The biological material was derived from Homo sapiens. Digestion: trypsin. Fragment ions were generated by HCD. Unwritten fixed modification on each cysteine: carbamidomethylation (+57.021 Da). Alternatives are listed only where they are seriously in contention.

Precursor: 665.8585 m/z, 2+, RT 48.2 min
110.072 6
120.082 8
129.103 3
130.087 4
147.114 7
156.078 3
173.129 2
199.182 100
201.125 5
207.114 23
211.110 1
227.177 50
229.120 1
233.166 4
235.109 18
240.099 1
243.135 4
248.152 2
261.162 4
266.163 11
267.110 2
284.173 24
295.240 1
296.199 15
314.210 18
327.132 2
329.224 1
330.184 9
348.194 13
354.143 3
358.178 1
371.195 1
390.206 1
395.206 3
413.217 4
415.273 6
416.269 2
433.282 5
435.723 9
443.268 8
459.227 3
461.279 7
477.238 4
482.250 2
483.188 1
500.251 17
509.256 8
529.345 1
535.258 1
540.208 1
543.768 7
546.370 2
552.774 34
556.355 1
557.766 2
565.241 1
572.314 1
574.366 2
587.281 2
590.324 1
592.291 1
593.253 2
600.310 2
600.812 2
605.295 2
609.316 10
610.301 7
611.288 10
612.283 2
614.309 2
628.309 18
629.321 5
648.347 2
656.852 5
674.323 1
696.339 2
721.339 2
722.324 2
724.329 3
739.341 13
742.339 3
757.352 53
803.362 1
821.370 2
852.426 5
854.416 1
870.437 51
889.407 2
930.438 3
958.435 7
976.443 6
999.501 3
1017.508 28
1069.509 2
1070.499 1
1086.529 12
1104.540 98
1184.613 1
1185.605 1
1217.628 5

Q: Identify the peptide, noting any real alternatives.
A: {"LLSFLEQSEHK": "99%"}

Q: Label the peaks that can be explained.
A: 110.072: imm. H; 120.082: imm. F; 129.103: y1-H2O; 130.087: y1-NH3; 147.114: y1; 173.129: int(LS-CO); 199.182: a2; 201.125: int(LS); 207.114: int(SF-CO); 227.177: b2; 233.166: int(FL-CO); 235.109: int(SF); 243.135: int(LE); 261.162: int(FL); 266.163: y2-H2O; 267.110: int(EH); 284.173: y2; 296.199: b3-H2O; 314.210: b3; 330.184: int(LSF-H2O); 348.194: int(LSF); 354.143: int(SEH); 371.195: int(LEQ); 390.206: int(FLE); 395.206: y3-H2O; 413.217: y3; 433.282: a4; 435.723: y7 2+; 443.268: b4-H2O; 461.279: b4; 477.238: int(SFLE); 500.251: y4; 509.256: y8 2+; 543.768: y9-H2O 2+; 546.370: a5; 552.774: y9 2+; 556.355: b5-H2O; 574.366: b5; 600.310: y10-H2O 2+; 600.812: y10-H2O 2+ M+1; 609.316: y10 2+; 610.301: y5-H2O; 611.288: y5-NH3; 628.309: y5; 656.852: parent-H2O 2+; 739.341: y6-H2O; 757.352: y6; 852.426: y7-H2O; 870.437: y7; 999.501: y8-H2O; 1017.508: y8; 1086.529: y9-H2O; 1104.540: y9; 1184.613: b10; 1217.628: y10